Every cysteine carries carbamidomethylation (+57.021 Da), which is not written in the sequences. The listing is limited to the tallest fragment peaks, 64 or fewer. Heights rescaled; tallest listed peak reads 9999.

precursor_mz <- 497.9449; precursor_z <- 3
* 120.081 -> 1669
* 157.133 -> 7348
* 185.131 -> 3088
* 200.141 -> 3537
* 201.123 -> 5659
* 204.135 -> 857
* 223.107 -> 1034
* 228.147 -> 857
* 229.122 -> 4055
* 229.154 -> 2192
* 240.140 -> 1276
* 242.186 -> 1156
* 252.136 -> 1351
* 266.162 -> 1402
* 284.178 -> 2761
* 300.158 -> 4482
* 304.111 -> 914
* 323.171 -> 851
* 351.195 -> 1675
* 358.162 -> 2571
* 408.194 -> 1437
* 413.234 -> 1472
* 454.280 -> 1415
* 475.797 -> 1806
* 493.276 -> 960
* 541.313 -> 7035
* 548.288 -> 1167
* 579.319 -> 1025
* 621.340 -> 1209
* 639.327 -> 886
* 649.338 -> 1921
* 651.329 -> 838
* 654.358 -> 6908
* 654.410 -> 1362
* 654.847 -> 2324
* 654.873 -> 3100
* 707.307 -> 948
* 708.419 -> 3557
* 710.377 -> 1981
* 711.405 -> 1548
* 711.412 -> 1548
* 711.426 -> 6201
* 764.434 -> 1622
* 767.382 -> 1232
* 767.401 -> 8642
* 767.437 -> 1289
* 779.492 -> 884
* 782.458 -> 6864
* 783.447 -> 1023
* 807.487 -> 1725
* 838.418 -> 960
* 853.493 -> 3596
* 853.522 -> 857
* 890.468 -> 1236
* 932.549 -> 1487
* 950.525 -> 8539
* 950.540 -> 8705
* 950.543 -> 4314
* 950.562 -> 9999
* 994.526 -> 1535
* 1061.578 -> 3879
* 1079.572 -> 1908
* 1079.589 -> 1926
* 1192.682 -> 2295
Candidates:
#1 ALDIEPAAGISGLHK (0.99)
Mass error: +2.4 ppm
Bond coverage: 11 of 14
From protein: TPR_REGION domain-containing protein (A0A0K0EHB5)
Precursor neutral mass: 1490.813 Da
Ion assignments:
m/z 157.13: a2
m/z 185.13: b2
m/z 266.16: y2-H2O
m/z 284.18: y2
m/z 300.16: b3
m/z 358.16: int. DIE
m/z 413.23: b4
m/z 454.28: y4
m/z 541.31: y5
m/z 639.33: b6
m/z 654.36: y13++
m/z 654.41: y6
m/z 710.38: b7
m/z 711.41: y7
m/z 764.43: y8-H2O
m/z 782.46: y8
m/z 838.42: b9
m/z 853.49: y9
m/z 932.55: y10-H2O
m/z 950.54: y10
m/z 1061.58: y11-H2O
m/z 1079.59: y11
m/z 1192.68: y12

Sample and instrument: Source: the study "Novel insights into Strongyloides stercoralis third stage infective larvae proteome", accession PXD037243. The sample was obtained from Strongyloides stercoralis. The study characterises the proteome of Strongyloides stercoralis infective third-stage larvae (iL3) cultured from the stool of an infected person. Identified proteins were annotated by GO and InterPro terms and screened for low homology and predicted B-cell epitopes to propose serodiagnostic candidates. There is no comparison between conditions. Sample conditions: material: infective third-stage larvae (iL3); time: 3 days agar plate culture; extract: RapiGest SF in TEAB lysate, tryptic digest. Enzyme used for proteolysis: trypsin. The experiment used TripleTOF 5600 as its mass spectrometer.